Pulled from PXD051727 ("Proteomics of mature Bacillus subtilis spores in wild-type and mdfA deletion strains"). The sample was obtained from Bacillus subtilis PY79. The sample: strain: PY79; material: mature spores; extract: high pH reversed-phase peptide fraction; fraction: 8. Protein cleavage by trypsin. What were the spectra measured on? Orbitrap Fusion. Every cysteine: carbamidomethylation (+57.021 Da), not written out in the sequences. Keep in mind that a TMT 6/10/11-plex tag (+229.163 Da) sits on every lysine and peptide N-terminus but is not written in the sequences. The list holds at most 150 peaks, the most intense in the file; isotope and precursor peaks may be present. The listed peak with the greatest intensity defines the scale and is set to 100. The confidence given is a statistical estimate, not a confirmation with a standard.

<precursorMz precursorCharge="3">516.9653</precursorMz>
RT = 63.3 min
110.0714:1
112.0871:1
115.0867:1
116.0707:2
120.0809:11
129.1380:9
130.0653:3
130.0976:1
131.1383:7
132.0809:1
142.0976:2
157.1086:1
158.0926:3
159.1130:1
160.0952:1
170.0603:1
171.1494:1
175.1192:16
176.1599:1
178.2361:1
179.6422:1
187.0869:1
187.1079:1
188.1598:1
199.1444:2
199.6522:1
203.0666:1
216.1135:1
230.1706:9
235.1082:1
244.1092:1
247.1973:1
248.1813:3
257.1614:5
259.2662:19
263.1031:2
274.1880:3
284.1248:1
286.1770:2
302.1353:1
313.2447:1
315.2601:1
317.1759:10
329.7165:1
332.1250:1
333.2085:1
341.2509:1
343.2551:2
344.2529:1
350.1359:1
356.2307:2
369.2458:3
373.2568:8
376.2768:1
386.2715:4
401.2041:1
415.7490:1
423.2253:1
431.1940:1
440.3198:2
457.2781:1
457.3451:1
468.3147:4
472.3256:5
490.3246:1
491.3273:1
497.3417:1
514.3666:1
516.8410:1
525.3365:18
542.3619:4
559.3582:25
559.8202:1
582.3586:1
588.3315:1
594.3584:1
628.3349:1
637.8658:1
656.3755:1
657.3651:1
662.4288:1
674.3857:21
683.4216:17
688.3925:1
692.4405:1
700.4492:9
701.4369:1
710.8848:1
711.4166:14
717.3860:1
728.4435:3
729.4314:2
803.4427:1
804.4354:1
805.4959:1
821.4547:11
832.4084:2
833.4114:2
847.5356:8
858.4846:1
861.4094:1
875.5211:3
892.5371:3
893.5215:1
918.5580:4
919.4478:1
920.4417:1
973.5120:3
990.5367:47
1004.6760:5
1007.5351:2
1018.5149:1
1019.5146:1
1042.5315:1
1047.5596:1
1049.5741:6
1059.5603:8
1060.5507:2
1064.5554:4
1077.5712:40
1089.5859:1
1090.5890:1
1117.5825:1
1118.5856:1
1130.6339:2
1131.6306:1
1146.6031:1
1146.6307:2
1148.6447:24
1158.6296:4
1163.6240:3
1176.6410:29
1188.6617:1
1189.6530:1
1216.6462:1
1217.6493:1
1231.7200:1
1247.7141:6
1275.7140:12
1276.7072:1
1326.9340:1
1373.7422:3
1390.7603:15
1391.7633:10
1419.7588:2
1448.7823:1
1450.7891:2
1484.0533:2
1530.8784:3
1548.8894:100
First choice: RVGWFDSVVVR (prob. 0.99)
Modified residues: only the fixed ones
Chemical formula: C69[13C]4H114N19[15N]O17
Monoisotopic mass: 1547.8775 Da
Bonds covered: 10 of 10
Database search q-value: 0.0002
Protein: Adenylosuccinate synthetase (purA, P29726)
Position in protein: 305-315
Species: Bacillus subtilis
Residues whose order the peaks leave open: none
Labelled peaks: 175.1192: y1 | 274.1880: y2 | 373.2568: y3 | 472.3256: y4 | 559.3582: y5 | 674.3857: y6 | 821.4547: y7 | 1007.5351: y8 | 1064.5554: y9 | 1163.6240: y10 | 386.2715: b1 | 542.3619: b3 | 728.4435: b4 | 990.5367: b6 | 1077.5712: b7 | 1176.6410: b8 | 1275.7140: b9 | 157.1086: y1-H2O | 158.0926: y1-NH3 | 257.1614: y2-NH3 | 356.2307: y3-NH3 | 656.3755: y6-H2O | 657.3651: y6-NH3 | 803.4427: y7-H2O | 1146.6031: y10-NH3 | 468.3147: b2-NH3 | 525.3365: b3-NH3 | 711.4166: b4-NH3 | 858.4846: b5-NH3 | 973.5120: b6-NH3 | 1059.5603: b7-H2O | 1060.5507: b7-NH3 | 1158.6296: b8-H2O | 457.3451: a2 | 514.3666: a3 | 700.4492: a4 | 1049.5741: a7 | 1148.6447: a8 | 1247.7141: a9 | 1548.8894: prec | 159.1130: int SV-CO | 171.1494: int VV-CO | 187.1079: int SV | 199.1444: int VV | 203.0666: int DS | 216.1135: int GW-CO | 235.1082: int FD-CO | 244.1092: int GW | 263.1031: int FD | 284.1248: int DSV-H2O | 286.1770: int SVV | 302.1353: int DSV | 332.1250: int FDS-H2O | 350.1359: int FDS | 401.2041: int DSVV | 112.0871: imm. R-NH3 | 120.0809: imm. F | 230.1706: cleaved tag | 129.1380: reporter | 131.1383: reporter | 1276.7072: b9+i